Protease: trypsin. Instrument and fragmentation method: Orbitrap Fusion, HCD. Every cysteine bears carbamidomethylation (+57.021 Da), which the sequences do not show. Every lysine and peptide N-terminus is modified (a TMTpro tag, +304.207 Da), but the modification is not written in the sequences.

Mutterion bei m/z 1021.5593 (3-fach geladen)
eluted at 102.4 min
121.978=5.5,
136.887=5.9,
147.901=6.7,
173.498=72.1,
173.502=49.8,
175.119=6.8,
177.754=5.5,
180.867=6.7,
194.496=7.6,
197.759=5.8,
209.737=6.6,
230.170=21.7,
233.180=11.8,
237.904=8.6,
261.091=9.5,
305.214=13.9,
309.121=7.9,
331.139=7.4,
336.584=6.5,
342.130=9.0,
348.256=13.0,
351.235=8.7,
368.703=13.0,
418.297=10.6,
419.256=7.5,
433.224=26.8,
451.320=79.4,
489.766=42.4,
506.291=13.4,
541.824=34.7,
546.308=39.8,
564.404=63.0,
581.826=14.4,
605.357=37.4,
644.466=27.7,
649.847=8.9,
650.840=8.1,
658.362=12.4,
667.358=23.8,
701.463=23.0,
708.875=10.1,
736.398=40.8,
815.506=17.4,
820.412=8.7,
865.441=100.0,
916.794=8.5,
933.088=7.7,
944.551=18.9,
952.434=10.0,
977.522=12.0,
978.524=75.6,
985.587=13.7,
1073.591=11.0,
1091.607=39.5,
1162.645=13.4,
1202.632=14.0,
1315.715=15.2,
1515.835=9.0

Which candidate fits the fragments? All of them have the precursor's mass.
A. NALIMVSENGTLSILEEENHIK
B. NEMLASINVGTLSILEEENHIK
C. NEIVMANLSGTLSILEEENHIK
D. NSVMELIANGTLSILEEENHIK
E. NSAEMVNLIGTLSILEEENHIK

(D)

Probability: 0.99
Ions assigned:
865.44  b5
451.32  y1
978.52  b6
564.40  y2
736.40  b4
1091.61  b7
605.36  b3
701.46  y3
944.55  y5
815.51  y4
1315.72  y8
1202.63  y7
305.21  whole tag
1162.65  b8
506.29  b2
658.36  y8²⁺
1073.59  y6
261.09  int ME
1515.84  y10
649.85  y8-NH3²⁺
351.24  y3²⁺
419.26  b1